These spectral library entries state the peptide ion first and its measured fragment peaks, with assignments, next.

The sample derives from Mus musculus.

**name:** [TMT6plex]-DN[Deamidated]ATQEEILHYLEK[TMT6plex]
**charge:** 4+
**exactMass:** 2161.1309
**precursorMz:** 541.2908
Mass	Rel. Int. %	Annotation
110.072	42	H immonium
120.081	13
136.076	9	Y immonium
215.140	4
223.156	5	internal LH-28
230.171	16	cleaved tag
234.125	4
241.083	9	internal EE-18
251.151	12	internal LH
259.093	10	internal EE
273.136	9	internal HY-28
293.656	4
301.131	10	internal HY
307.654	11
316.167	7
345.198	10	b(1)
364.236	5	internal ILH
372.177	5	internal EEI
376.277	26	y(1)
388.241	6
414.215	6	internal LHY
459.222	5
459.768	18	y(5)^2+
460.226	100	b(2)
503.268	9	a(3)
505.320	36	y(2)
516.310	4	y(6)^2+
531.263	59	b(3)
588.286	7
604.316	10	a(4)
614.301	27	b(4)-18
618.405	49	y(3)
632.311	19	b(4)
649.338	4
691.368	9
760.371	7	b(5)
781.469	57	y(4)
804.452	4
918.529	18	y(5)
1031.614	4	y(6)
Certainty: 99%

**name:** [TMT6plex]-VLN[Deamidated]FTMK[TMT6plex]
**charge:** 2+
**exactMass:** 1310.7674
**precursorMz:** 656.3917
Mass	Rel. Int. %	Annotation
110.072	11
120.081	43	F immonium
133.043	42
169.098	14
183.077	13
183.150	96
185.056	18
203.067	23
211.072	23
211.145	53
221.077	13
228.099	18
230.171	100	cleaved tag
231.062	15
280.093	40
301.244	32	a(1)
324.229	15
326.172	35
329.239	40	b(1)
343.108	14
371.103	98
371.175	16
376.276	25	y(1)
377.146	54
430.287	18
441.199	19
442.323	11	b(2)
468.155	25
507.317	14	y(2)
546.242	16
553.245	10
557.351	51	b(3)
581.240	18
608.366	11	y(3)
692.369	15
755.434	22	y(4)
805.462	15	b(5)
983.545	13	y(6)
1156.661	19
1157.660	24
Certainty: 99%

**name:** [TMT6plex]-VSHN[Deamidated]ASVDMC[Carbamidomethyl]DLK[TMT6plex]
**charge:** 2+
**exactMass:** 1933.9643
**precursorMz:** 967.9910
Mass	Rel. Int. %	Annotation
110.072	17	H immonium
120.081	10
138.055	17
144.066	16
168.066	6
173.150	7
179.118	10
186.077	10
188.160	6
204.087	9
212.104	11
225.099	9	internal SH
226.119	6
230.171	100	cleaved tag
248.181	11
301.244	22	a(1)
315.260	7
329.239	23	b(1)
340.126	8	internal SHN[Deamidated]
343.255	8
361.199	7
376.277	28	y(1)
416.271	19	b(2)
489.361	32	y(2)
525.336	8	a(3)
553.331	7	b(3)
604.388	6	y(3)
621.346	22
668.358	35	b(4)
676.331	6
739.396	8	b(5)
763.363	8
764.419	6	y(4)
808.418	6	b(6)-18
826.428	9	b(6)
895.460	12	y(5)
1010.488	8	y(6)
1040.526	15	b(8)
1267.626	6	y(9)
1446.624	5	b(11)
Certainty: 99%

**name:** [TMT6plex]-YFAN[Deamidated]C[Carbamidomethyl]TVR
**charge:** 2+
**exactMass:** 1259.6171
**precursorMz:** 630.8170
Mass	Rel. Int. %	Annotation
110.072	24
120.081	34	F immonium
133.043	15	C(cam) immonium
136.076	12	Y immonium
158.093	12	y(1)-17
173.150	9
175.120	59	y(1)
186.153	14
230.171	100	cleaved tag
240.099	7
248.181	9
257.161	9	y(2)-17
274.188	9	y(2)
334.140	7	internal FAN[Deamidated]
345.198	8
365.239	16	a(1)
376.277	36
393.234	21	b(1)
513.335	7
518.240	7	y(4)-17
530.330	17
535.267	56	y(4)
540.303	25	b(2)
560.308	8
573.310	11
600.368	9
611.341	20	b(3)
721.331	7	y(6)
726.368	55	b(4)
795.389	12
858.403	10	a(5)
868.404	13	y(7)
886.399	14	b(5)
987.446	8	b(6)
1031.465	10
1088.487	11
1105.511	43
1106.511	49
1147.457	7
1148.459	10
Certainty: 99%